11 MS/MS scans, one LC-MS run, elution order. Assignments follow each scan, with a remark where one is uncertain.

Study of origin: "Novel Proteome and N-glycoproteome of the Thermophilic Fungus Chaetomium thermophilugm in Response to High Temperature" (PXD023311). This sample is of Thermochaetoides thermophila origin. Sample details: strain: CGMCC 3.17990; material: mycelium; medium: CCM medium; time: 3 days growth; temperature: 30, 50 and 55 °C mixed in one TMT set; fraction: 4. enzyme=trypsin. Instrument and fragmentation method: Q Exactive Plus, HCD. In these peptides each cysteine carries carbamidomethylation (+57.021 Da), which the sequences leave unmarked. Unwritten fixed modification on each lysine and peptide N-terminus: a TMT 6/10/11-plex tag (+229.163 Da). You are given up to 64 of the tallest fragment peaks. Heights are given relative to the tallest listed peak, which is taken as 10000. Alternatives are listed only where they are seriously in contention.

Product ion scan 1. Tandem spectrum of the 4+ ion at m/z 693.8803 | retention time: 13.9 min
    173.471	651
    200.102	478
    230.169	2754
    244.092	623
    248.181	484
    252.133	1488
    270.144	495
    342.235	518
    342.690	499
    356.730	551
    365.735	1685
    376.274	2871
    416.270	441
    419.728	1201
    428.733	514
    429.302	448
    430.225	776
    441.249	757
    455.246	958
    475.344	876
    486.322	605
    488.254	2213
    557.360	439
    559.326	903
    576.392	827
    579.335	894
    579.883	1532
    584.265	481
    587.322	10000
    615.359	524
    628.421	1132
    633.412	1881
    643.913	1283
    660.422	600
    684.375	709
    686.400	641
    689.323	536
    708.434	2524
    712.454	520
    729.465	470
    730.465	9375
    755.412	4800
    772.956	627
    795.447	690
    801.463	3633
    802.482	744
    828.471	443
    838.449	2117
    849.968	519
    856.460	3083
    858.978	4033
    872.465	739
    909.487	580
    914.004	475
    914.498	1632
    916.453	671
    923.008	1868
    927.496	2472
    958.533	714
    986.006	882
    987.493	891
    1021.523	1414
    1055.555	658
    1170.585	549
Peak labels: 200.10 is AQ internal; 230.17 is tag ion; 244.09 is QD internal; 252.13 is PAT-H2O internal; 270.14 is PAT internal; 356.73 is y5-H2O++; 365.74 is y5++; 376.27 is y1; 429.30 is KA internal; 475.34 is y2; 486.32 is QK internal; 488.25 is b2; 557.36 is QKA internal; 559.33 is a3; 576.39 is y3; 579.88 is y7++; 584.27 is PATAQD internal; 587.32 is b3; 633.41 is y4; 643.91 is y8++; 684.38 is b4; 686.40 is EQKA internal; 708.43 is y9++; 712.45 is y5-H2O; 730.47 is y5; 755.41 is b5; 772.96 is y10++; 801.46 is y11++; 838.45 is b6-H2O; 849.97 is y12-H2O++; 856.46 is b6; 858.98 is y12++; 909.49 is b7-H2O; 914.00 is y13-H2O++; 914.50 is y13-NH3++; 923.01 is y13++; 927.50 is b7; 958.53 is y14++; 986.01 is b14++; 1021.52 is b15++; 1055.56 is b8; 1170.59 is b9
Matches: {"EEVPATAQDGEEQKAPGTVK at M+1": "very high, 99%"}
Calculated monoisotopic mass: 2770.4957 Da; From protein: Ribosome maturation protein SDO1 (CTHT_0026450, G0S6J6); Observed mass: 2771.492 Da (M+1 peak)

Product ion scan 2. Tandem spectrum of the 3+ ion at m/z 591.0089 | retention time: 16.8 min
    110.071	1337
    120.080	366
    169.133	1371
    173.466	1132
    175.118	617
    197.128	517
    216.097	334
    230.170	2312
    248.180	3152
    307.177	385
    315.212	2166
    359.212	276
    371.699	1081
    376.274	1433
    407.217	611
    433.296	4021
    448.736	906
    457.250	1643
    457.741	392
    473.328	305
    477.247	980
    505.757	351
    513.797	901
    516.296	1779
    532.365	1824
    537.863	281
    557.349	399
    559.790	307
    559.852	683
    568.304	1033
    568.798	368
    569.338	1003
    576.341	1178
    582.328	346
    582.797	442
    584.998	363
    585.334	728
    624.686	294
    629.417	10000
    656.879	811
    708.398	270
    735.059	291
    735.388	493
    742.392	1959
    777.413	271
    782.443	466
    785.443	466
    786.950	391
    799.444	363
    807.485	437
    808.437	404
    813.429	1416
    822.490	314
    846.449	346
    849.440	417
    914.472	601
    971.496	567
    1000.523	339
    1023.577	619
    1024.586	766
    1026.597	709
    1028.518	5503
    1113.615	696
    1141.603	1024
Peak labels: 169.13 is PV-CO internal; 197.13 is PV internal; 216.10 is TGG internal; 230.17 is tag ion; 315.21 is y4++; 376.27 is y1; 433.30 is y2; 516.30 is b4; 532.37 is y3; 585.00 is parent-NH3+++; 585.33 is parent-NH3+++ iso1; 629.42 is y4; 742.39 is b6; 813.43 is b7; 914.47 is b8; 971.50 is b9; 1000.52 is a10; 1028.52 is b10; 1141.60 is b11
Matches: {"ATGGPEATGGIPVGK at M+1": "very high, 99%"}
Calculated monoisotopic mass: 1769.0089 Da; From protein: Exonuclease domain-containing protein (CTHT_0008960, G0S071); Observed mass: 1770.005 Da (M+1 peak)

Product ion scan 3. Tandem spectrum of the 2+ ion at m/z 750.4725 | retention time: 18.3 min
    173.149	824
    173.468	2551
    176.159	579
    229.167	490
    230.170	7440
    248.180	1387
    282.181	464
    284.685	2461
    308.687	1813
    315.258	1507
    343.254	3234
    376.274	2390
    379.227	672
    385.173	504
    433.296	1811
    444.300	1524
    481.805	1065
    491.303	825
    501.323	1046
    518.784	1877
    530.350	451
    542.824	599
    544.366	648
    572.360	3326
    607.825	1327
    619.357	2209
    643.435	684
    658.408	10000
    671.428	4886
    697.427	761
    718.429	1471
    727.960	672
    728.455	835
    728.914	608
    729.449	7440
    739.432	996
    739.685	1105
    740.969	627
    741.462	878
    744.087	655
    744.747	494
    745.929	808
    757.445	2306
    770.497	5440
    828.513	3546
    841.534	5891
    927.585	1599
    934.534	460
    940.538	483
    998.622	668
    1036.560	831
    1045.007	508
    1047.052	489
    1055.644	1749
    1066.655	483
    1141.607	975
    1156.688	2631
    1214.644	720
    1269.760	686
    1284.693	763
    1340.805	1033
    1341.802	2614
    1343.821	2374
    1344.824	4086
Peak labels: 230.17 is tag ion; 315.26 is a1; 343.25 is b1; 376.27 is y1; 433.30 is y2; 444.30 is b2; 491.30 is y8-NH3++; 501.32 is b3; 544.37 is a4; 572.36 is b4; 643.44 is a5; 658.41 is y4; 671.43 is b5; 729.45 is y5; 740.97 is parent-H2O++; 741.46 is parent-NH3++; 770.50 is b6; 828.51 is y6; 841.53 is b7; 927.59 is y7; 998.62 is y8; 1055.64 is y9; 1066.66 is b9; 1156.69 is y10
Matches: {"LTGAVVAPQGK at M+1": "very high, 99%"}
Calculated monoisotopic mass: 1497.9285 Da; From protein: RNA-binding protein rnp24-like protein (CTHT_0062810, G0SE82); Observed mass: 1498.930 Da (M+1 peak)

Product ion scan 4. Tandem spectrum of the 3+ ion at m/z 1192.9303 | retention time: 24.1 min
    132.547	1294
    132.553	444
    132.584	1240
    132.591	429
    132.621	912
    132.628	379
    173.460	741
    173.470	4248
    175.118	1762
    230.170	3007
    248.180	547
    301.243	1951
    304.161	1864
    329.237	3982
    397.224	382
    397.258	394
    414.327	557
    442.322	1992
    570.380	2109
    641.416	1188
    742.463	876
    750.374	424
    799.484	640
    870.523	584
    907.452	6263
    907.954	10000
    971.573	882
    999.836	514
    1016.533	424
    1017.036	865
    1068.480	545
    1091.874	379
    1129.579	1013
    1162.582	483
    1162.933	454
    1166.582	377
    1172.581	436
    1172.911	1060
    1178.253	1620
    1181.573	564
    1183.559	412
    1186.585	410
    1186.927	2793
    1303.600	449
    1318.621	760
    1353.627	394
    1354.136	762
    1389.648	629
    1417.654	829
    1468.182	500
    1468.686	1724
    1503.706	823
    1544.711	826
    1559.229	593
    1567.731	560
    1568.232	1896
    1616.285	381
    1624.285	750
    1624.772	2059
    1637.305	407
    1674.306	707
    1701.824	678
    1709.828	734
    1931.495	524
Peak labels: 175.12 is y1; 230.17 is tag ion; 301.24 is a1; 304.16 is y2; 329.24 is b1; 414.33 is a2; 442.32 is b2; 570.38 is b3; 641.42 is b4; 742.46 is b5; 750.37 is y6; 799.48 is b6; 870.52 is b7; 907.45 is y15++; 907.95 is y15++ iso1; 971.57 is b8; 1016.53 is b17++; 1017.04 is b17++ iso1; 1068.48 is y9; 1129.58 is b19++; 1186.59 is parent-H2O+++; 1186.93 is parent-NH3+++; 1318.62 is y11; 1353.63 is y23++; 1354.14 is y23++ iso1; 1417.65 is y25++; 1468.18 is y26++; 1468.69 is y26++ iso1; 1503.71 is y27++; 1544.71 is y13; 1559.23 is y28-NH3++; 1567.73 is y28++; 1568.23 is y28++ iso1; 1624.29 is y29++
Matches: {"VIQATGATIQSTCSDIRPEHLGTCGIFEER at M+1": "very high, 99%"}
Calculated monoisotopic mass: 3574.7711 Da; From protein: T-complex protein 1 subunit eta (CTHT_0018870, G0S2X8); Observed mass: 3575.769 Da (M+1 peak)

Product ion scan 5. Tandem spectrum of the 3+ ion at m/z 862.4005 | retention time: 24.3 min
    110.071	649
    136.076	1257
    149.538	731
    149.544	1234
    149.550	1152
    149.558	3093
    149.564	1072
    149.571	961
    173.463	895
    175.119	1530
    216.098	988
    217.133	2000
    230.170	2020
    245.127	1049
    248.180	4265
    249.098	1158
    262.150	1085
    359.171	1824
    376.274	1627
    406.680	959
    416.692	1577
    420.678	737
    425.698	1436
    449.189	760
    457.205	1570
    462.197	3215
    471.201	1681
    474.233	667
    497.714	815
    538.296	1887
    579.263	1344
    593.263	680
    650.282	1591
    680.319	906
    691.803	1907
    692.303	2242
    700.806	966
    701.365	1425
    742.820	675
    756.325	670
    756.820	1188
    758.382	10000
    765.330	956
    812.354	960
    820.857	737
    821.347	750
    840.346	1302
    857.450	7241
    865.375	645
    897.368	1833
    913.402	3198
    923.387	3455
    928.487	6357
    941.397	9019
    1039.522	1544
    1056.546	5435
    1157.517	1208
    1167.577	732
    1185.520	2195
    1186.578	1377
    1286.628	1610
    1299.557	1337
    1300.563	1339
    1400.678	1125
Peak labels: 110.07 is imm(H); 136.08 is imm(Y); 175.12 is y1; 216.10 is NT internal; 230.17 is tag ion; 245.13 is y2-NH3; 262.15 is y2; 359.17 is PFN internal; 420.68 is b5++; 462.20 is b6-H2O++; 471.20 is b6++; 538.30 is y4; 593.26 is b8++; 650.28 is b9++; 680.32 is b4; 691.80 is b10-H2O++; 692.30 is b10-H2O++ iso1; 700.81 is b10++; 701.37 is y5; 756.33 is b11-H2O++; 756.82 is b11-NH3++; 758.38 is y6; 765.33 is b11++; 812.35 is a5; 840.35 is b5; 857.45 is y7; 913.40 is a6; 923.39 is b6-H2O; 928.49 is y8; 941.40 is b6; 1039.52 is y9-NH3; 1056.55 is y9; 1157.52 is a8; 1167.58 is y10-H2O; 1185.52 is b8; 1286.63 is y11; 1299.56 is b9; 1300.56 is b9 iso1; 1400.68 is y12
Matches: {"Q(-nh3)HDSCTPFNTEQAVGYYISR": "moderate, 70%"}
Observed mass: 2584.180 Da

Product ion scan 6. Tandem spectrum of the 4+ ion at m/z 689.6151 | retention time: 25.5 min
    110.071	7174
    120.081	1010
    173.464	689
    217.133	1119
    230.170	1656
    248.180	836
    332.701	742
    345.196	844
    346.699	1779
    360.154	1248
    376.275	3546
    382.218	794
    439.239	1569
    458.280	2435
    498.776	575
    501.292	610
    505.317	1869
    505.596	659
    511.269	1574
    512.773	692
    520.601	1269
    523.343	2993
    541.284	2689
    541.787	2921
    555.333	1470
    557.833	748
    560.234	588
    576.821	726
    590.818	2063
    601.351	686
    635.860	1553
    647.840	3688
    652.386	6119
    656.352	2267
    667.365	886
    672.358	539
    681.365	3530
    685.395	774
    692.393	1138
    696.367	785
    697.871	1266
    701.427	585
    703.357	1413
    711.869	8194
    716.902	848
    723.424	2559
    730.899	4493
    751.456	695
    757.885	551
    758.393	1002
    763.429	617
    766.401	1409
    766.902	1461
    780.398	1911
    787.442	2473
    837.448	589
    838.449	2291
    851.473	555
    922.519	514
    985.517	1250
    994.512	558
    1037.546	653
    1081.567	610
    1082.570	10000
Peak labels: 110.07 is imm(H); 120.08 is imm(F); 230.17 is tag ion; 345.20 is b1; 346.70 is b4++; 360.15 is PFD internal; 376.28 is y1; 382.22 is b5++; 439.24 is b6++; 458.28 is b2; 512.77 is b7++; 520.60 is b12+++; 523.34 is y2; 541.28 is b8++; 541.79 is y7++; 555.33 is b3; 560.23 is PFDAE internal; 590.82 is b9++; 647.84 is b10++; 652.39 is y3; 692.39 is b4; 703.36 is b11-NH3++; 711.87 is b11++; 723.42 is y4; 763.43 is b5; 780.40 is b12++; 837.45 is y12++; 838.45 is y5; 985.52 is y6; 1081.57 is b8; 1082.57 is y7
Matches: {"DLPHANFGVNQHIPFDAEFK at M+1": "very high, 99%"}
Calculated monoisotopic mass: 2753.4331 Da; From protein: Phosphatidate cytidylyltransferase, mitochondrial (CTHT_0036640, G0S7K5); Observed mass: 2754.431 Da (M+1 peak)

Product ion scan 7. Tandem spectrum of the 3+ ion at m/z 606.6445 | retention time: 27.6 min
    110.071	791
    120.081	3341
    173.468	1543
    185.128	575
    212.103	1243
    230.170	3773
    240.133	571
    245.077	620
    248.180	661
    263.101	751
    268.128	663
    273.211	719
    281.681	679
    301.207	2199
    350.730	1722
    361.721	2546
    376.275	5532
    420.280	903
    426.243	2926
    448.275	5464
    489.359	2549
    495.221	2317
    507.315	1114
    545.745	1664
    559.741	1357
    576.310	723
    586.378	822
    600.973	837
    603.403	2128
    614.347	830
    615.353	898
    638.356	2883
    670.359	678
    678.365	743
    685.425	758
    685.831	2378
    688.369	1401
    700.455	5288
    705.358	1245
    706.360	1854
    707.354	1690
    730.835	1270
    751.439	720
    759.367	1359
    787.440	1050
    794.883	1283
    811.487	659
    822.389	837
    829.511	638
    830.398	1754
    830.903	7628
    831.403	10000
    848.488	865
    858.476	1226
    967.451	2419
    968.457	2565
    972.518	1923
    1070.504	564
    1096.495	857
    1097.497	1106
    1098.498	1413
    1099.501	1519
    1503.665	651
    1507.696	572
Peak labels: 120.08 is imm(F); 230.17 is tag ion; 273.21 is a1; 301.21 is b1; 350.73 is y4++; 376.28 is y1; 420.28 is a2; 426.24 is y5++; 448.28 is b2; 489.36 is y2; 586.38 is y3-NH3; 600.97 is parent-NH3+++; 603.40 is y3; 685.83 is y9++; 700.46 is y4; 705.36 is b4; 759.37 is y10++; 967.45 is b6; 968.46 is b6 iso1
Matches: {"AFPCFDEPNLK + a sodium ion in place of a proton (+21.982 Da) (site open)": "high, 90%"}
From protein: Aminopeptidase (CTHT_0020550, G0S3C8); Observed mass: 1816.912 Da

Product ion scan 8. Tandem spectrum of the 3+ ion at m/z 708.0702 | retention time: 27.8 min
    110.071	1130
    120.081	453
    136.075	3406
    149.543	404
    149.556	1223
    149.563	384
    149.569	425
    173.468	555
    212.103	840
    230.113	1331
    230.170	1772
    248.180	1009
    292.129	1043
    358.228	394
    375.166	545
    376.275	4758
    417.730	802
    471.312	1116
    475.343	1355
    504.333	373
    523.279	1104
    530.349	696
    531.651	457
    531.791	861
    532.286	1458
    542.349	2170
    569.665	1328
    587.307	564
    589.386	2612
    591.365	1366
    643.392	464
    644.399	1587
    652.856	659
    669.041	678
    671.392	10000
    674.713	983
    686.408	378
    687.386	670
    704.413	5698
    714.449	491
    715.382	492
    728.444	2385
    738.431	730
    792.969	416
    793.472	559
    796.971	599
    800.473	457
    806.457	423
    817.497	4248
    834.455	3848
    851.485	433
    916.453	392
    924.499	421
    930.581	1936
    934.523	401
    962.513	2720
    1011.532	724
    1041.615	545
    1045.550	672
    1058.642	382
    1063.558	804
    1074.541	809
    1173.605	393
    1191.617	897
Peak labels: 136.08 is imm(Y); 212.10 is QT-H2O internal; 230.11 is QT internal; 230.17 is tag ion; 292.13 is YQ internal; 358.23 is b2; 376.28 is y1; 471.31 is b3; 475.34 is y2; 542.35 is b4; 589.39 is y3; 643.39 is a5; 644.40 is a5 iso1; 671.39 is b5; 686.41 is y4-H2O; 687.39 is y4-NH3; 704.41 is y4; 800.47 is y5-NH3; 806.46 is a6; 817.50 is y5; 834.46 is b6; 930.58 is y6; 934.52 is a7; 962.51 is b7; 1041.62 is y7-NH3; 1045.55 is b8-H2O; 1058.64 is y7; 1063.56 is b8; 1173.61 is b9-H2O; 1191.62 is b9
Matches: {"GAIAEYQTQLIDNVK at M+1": "very high, 99%"}
Calculated monoisotopic mass: 2120.1883 Da; From protein: Dynein heavy chain, cytoplasmic (CTHT_0038920, G0S3U5); Observed mass: 2121.189 Da (M+1 peak)

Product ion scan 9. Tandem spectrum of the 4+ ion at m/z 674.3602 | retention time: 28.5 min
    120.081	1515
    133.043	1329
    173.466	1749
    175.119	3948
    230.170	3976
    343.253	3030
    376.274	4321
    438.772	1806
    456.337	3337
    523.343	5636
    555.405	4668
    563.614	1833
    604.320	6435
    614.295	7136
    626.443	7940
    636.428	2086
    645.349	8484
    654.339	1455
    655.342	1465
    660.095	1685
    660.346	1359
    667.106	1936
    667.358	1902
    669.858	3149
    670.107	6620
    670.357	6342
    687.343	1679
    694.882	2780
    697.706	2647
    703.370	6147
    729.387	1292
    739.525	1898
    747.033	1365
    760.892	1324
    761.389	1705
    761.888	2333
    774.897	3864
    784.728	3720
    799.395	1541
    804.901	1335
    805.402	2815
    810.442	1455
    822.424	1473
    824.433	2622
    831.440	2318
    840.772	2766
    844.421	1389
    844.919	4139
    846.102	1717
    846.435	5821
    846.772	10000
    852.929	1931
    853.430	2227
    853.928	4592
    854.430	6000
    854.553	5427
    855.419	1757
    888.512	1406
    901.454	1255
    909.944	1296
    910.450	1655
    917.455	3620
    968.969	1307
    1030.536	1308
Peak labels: 120.08 is imm(F); 133.04 is imm(C(cam)); 175.12 is y1; 230.17 is tag ion; 343.25 is b1; 456.34 is b2; 555.41 is b3; 604.32 is y5; 626.44 is b4; 669.86 is parent-H2O++++; 670.11 is parent-NH3++++; 670.36 is parent-NH3++++ iso1; 703.37 is y12++; 739.53 is b5; 747.03 is y20+++; 784.73 is y21+++; 844.42 is y15-NH3++; 852.93 is y15++; 853.43 is y15++ iso1; 909.94 is y16++; 910.45 is y16++ iso1; 917.46 is y8-NH3; 1030.54 is y9-NH3
Matches: {"IIVAIDNPSDVCVISSRPFGQR plus a sodium ion in place of a proton (+21.982 Da), site not determined": "high, 90%"}
From protein: Small ribosomal subunit protein uS2 (RPS0, G0RYF9); Observed mass: 2693.412 Da

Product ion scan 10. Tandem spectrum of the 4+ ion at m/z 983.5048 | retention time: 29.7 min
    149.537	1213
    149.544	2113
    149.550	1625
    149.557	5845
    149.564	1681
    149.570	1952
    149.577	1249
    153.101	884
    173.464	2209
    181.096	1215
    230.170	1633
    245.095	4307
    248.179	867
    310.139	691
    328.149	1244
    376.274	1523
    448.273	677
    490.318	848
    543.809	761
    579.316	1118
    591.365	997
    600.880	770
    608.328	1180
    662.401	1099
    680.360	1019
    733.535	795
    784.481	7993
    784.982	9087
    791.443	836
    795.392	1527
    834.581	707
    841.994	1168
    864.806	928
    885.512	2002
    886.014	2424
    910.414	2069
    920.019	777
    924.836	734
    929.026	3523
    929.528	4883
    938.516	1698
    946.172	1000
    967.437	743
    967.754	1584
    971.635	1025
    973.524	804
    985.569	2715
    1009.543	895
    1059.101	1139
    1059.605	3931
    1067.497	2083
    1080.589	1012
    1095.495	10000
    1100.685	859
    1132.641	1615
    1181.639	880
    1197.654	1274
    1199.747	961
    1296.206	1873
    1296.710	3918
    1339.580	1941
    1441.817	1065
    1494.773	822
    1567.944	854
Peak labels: 230.17 is tag ion; 245.10 is PM(ox) internal; 310.14 is PTE-H2O internal; 328.15 is PTE internal; 376.27 is y1; 448.27 is b2; 579.32 is b3; 591.37 is y6-H2O++; 680.36 is b4; 733.54 is y2; 784.48 is y10++; 784.98 is y10++ iso1; 795.39 is b5; 834.58 is y3; 841.99 is y11++; 885.51 is y12++; 886.01 is y12++ iso1; 910.41 is b6; 920.02 is y13-H2O++; 929.03 is y13++; 929.53 is y13++ iso1; 967.44 is b7; 971.64 is y4; 985.57 is y14++; 1059.10 is y15++; 1059.61 is y15++ iso1; 1067.50 is a8; 1095.50 is b8; 1100.69 is y5; 1132.64 is y16++; 1199.75 is y6; 1296.21 is y19++; 1296.71 is y19++ iso1; 1339.58 is b10; 1567.94 is y10
Matches: {"AFMTDDGQPM(ox)PTEFFLSSDPSAIVEHTKK at M+1": "very high, 98%"}
Calculated monoisotopic mass: 3928.9836 Da; From protein: glutamine--fructose-6-phosphate transaminase (isomerizing) (CTHT_0003740, G0RZP9); Observed mass: 3929.990 Da (M+1 peak)

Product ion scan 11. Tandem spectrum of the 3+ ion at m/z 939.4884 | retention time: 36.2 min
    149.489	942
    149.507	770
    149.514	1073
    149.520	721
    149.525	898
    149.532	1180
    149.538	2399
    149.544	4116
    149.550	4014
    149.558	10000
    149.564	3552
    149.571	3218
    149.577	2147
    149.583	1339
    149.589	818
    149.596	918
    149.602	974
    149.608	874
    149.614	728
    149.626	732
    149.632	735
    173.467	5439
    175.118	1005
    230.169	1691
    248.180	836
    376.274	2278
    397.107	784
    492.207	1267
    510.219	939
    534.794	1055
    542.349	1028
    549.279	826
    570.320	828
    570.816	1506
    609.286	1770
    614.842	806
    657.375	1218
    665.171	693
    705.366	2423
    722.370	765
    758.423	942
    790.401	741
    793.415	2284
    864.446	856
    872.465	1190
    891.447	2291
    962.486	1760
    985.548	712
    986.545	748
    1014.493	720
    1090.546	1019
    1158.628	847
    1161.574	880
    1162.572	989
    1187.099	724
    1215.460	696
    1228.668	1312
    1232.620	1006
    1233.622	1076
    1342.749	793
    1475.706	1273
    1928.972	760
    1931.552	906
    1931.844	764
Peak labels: 175.12 is y1; 230.17 is tag ion; 542.35 is b3; 549.28 is y4; 657.38 is b4; 705.37 is y6; 758.42 is b5; 872.47 is b6; 891.45 is y7; 962.49 is y8; 985.55 is b7; 986.55 is b7 iso1; 1090.55 is y9; 1161.57 is y10; 1162.57 is y10 iso1; 1228.67 is b10; 1232.62 is y11; 1233.62 is y11 iso1; 1475.71 is y13
Matches: {"QALN(deam)TNITAAINEAAQAWGVTCLR": "very high, 98%"}
Calculated monoisotopic mass: 2815.4490 Da; From protein: Prohibitin-like protein (CTHT_0041710, G0SAB8); Observed mass: 2815.443 Da